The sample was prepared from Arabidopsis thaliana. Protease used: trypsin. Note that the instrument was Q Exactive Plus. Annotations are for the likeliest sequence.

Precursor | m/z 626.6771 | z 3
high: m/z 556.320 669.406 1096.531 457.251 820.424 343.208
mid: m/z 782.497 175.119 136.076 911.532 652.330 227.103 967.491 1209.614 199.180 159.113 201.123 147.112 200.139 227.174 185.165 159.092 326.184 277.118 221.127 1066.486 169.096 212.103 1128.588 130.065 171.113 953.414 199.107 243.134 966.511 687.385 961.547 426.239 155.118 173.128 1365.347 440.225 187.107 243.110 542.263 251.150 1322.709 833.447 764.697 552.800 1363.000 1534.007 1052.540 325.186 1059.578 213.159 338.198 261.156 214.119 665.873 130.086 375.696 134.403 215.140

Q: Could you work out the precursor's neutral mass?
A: Take the m/z, subtract 1.00728, multiply what remains by 3, and you get 1877.009 Da.

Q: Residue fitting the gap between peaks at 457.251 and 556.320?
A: The spacing comes out at 99.069. That corresponds to valine (V), residue mass 99.068.

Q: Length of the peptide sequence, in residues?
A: Number of residues: 17.

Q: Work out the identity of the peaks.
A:
169.096 int AP
175.119 y1
185.165 int LV-CO
199.107 int PE-CO
199.180 int IL-CO
200.139 b2
212.103 int NP
213.159 int LV
214.119 int VN
215.140 int EI-CO
227.103 int PE
227.174 int IL
243.134 int EI
277.118 int FE
326.184 y3-NH3
343.208 y3
426.239 b4
440.225 y4-NH3
457.251 y4
542.263 int PEPAF
556.320 y5
652.330 b6
669.406 y6
782.497 y7
820.424 b8
911.532 y8
967.491 b9
1096.531 b10
1209.614 b11
1322.709 b12

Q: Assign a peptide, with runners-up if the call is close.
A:
- KAPEPEPAFEILVNPAR | almost certain

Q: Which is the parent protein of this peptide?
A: 26S proteasome non-ATPase regulatory subunit 1 homolog A (RPN2A, O48844), residues 903 to 919; number of other genes with the same peptide: 2.